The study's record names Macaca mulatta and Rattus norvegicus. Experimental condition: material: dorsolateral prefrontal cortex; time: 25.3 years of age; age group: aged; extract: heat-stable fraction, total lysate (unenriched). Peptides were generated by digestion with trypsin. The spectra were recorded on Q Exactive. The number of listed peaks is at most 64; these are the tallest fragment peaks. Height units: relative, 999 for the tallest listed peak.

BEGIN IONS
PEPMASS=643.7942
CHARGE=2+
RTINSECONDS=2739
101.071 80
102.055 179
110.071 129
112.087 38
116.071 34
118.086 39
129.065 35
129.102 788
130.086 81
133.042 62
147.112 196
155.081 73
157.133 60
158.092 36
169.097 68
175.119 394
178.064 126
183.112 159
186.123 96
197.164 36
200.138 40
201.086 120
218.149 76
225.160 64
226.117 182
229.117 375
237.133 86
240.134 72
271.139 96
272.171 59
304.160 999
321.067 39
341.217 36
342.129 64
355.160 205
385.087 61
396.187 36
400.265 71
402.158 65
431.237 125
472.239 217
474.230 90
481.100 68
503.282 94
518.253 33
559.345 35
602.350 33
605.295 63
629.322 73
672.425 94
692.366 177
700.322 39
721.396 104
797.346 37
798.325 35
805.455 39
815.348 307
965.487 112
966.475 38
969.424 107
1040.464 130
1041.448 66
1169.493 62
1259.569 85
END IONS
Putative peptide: NKGSSPEDPGAEV
How sure: 0.99
PTMs: none
Formula: C52H83N15O23
Intensity explained: 28%
Bonds covered: 6 of 12
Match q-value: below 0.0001
Order not fixed by the main ion series: N1-S5, P6-E7, P9-G10
Ions assigned:
mz,ion
229.117,y2-H2O
815.348,b8
472.239,y5
355.160,internal PGAE
226.117,b2-NH3
102.055,Imm-E
1040.464,b11
969.424,b10
474.230,b5
342.129,internal PED
1169.493,b12
272.171,a3
118.086,y1
700.322,b7
797.346,b8-H2O
798.325,b8-NH3